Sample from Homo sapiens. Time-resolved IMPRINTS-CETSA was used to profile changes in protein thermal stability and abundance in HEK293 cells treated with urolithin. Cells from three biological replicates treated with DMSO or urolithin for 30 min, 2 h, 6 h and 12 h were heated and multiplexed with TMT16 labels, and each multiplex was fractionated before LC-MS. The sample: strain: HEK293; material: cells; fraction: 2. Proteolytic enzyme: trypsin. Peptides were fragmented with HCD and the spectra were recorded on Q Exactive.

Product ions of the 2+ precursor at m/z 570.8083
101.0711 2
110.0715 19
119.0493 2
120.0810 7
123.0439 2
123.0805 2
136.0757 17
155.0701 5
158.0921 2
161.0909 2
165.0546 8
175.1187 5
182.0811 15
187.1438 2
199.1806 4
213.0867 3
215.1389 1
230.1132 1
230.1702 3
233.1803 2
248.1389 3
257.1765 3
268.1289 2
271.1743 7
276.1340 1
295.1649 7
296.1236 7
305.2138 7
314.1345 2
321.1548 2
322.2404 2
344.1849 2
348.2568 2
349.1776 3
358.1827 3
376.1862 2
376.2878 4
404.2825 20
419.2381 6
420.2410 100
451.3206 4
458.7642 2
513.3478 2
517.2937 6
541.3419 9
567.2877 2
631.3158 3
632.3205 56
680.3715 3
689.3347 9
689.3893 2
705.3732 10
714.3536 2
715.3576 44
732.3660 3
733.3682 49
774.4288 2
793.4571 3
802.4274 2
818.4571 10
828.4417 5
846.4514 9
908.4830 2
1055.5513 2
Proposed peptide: (tmtpro)-DPDTLLY
Probability: 0.98
Modifications: a TMTpro tag on the N-terminus
Theoretical neutral mass: 1139.6035 Da
Precursor error: -1.3 ppm
Intensity explained: 66%
Bond coverage: 6 of 6
Source protein: Nuclear receptor-binding factor 2 (NRBF2, Q96F24)
Taxon: Homo sapiens
Termini: one end was not made by the enzyme
Peaks accounted for: b1 = 420.2410, b3 = 632.3205, b4 = 733.3682, b4-H2O = 715.3576, immonium Y = 136.0757, y1 = 182.0811, a5 = 818.4571, a4 = 705.3732, b5 = 846.4514, y2 = 295.1649, tag ion = 305.2138, int PDT-H2O = 296.1236, b2 = 517.2937, b5-H2O = 828.4417, int PD = 213.0867, int TL-CO = 187.1438, int PDT = 314.1345, int TL = 215.1389